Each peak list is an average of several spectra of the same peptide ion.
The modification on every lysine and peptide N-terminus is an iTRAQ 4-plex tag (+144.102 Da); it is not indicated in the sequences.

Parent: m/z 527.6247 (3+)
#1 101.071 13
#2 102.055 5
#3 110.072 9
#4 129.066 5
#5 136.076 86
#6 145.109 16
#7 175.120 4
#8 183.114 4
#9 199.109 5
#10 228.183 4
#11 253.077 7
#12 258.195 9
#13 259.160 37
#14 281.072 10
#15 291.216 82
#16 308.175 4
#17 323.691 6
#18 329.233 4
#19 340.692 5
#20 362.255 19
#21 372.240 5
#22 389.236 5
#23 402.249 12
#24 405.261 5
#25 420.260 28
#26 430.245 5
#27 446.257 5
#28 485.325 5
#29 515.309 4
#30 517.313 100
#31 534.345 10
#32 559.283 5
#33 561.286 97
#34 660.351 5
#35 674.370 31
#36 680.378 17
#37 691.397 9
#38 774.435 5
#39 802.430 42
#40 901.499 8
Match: LMGDIQVYPEK, probability 99%
Modified residues: only the fixed ones; Elemental formula: C66[13C]6H117N15[15N]2O20S; Calculated monoisotopic mass: 1579.8524 Da; Intensity explained: 82%; Residues whose order the peaks leave open: none
Marked peaks:
#1 101.071 13 = immonium Q
#2 102.055 5 = immonium E
#3 110.072 9 = ?
#4 129.066 5 = ?
#5 136.076 86 = immonium Y
#6 145.109 16 = tag ion
#7 175.120 4 = ?
#8 183.114 4 = ?
#9 199.109 5 = ?
#10 228.183 4 = ?
#11 253.077 7 = ?
#12 258.195 9 = b1
#13 259.160 37 = y3²⁺
#14 281.072 10 = ?
#15 291.216 82 = y1
#16 308.175 4 = ?
#17 323.691 6 = ?
#18 329.233 4 = ?
#19 340.692 5 = y4²⁺
#20 362.255 19 = ?
#21 372.240 5 = ?
#22 389.236 5 = b2
#23 402.249 12 = y2-H2O
#24 405.261 5 = ?
#25 420.260 28 = y2
#26 430.245 5 = ?
#27 446.257 5 = b3
#28 485.325 5 = ?
#29 515.309 4 = ?
#30 517.313 100 = y3
#31 534.345 10 = ?
#32 559.283 5 = ?
#33 561.286 97 = b4
#34 660.351 5 = ?
#35 674.370 31 = b5
#36 680.378 17 = y4
#37 691.397 9 = ?
#38 774.435 5 = a6
#39 802.430 42 = b6
#40 901.499 8 = b7

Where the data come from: The origin of the sample is Plasmodium falciparum. The fragmentation method was HCD.